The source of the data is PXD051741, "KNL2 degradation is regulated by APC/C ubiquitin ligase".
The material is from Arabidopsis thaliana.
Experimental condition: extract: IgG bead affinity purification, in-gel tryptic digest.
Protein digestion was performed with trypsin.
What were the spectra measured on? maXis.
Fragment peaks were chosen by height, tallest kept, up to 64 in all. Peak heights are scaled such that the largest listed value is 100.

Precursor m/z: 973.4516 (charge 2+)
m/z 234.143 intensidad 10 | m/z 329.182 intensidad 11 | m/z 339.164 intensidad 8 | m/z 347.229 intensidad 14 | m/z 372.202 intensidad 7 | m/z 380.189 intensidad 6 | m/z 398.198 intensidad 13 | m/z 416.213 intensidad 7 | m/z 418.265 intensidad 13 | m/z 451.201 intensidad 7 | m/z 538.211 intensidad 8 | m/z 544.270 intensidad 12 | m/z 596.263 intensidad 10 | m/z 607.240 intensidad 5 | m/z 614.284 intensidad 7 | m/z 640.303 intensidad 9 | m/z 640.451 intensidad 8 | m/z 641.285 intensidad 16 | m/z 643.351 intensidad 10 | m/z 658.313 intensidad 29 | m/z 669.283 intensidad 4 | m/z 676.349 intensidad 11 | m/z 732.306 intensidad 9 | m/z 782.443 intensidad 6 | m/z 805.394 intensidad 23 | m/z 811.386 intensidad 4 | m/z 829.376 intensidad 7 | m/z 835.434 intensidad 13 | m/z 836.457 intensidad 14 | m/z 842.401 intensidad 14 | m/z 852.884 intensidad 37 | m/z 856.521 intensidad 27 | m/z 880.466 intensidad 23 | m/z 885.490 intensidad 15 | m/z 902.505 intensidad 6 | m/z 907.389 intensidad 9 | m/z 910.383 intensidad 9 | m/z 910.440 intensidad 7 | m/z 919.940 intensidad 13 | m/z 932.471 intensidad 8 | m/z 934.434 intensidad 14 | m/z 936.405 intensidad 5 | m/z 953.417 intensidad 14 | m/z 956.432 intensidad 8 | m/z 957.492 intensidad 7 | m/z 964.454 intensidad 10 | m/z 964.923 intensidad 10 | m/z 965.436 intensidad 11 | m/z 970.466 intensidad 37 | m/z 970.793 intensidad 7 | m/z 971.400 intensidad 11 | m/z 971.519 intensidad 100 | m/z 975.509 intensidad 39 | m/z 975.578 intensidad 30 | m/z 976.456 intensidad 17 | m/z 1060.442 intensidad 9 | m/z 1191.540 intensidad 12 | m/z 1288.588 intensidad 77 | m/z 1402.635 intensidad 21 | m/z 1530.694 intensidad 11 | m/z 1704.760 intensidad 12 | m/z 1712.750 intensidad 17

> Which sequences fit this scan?
LQSSQNPQEEEEEAISK
Chance of being right: 99%

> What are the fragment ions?
| m/z | ion |
|---|---|
| 1288.59 | y11 |
| 852.88 | y15 2+ |
| 658.31 | b6 |
| 805.39 | y7 |
| 1402.64 | y12 |
| 1712.75 | b15 |
| 641.29 | b6-NH3 |
| 347.23 | y3 |
| 934.43 | y8 |
| 418.27 | y4 |
| 398.20 | b4-H2O |
| 544.27 | b5 |
| 1191.54 | y10 |
| 1704.76 | y15 |
| 676.35 | y6 |
| 329.18 | b3 |
| 1530.69 | y13 |
| 964.92 | p-NH3 2+ |
| 964.45 | p-H2O 2+ |
| 596.26 | y10 2+ |
| 234.14 | y2 |
| 640.30 | b6-H2O |
| 416.21 | b4 |

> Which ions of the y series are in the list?
y2, y3, y4, y6, y7, y8, y10, y11, y12, y13 and y15.

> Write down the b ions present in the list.
b3, b4, b5, b6 and b15.

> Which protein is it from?
RING-type E3 ubiquitin transferase (AXX17_At3g56530, A0A178VL83), residues 705 to 721 (not unique: other genes encoding it, 2).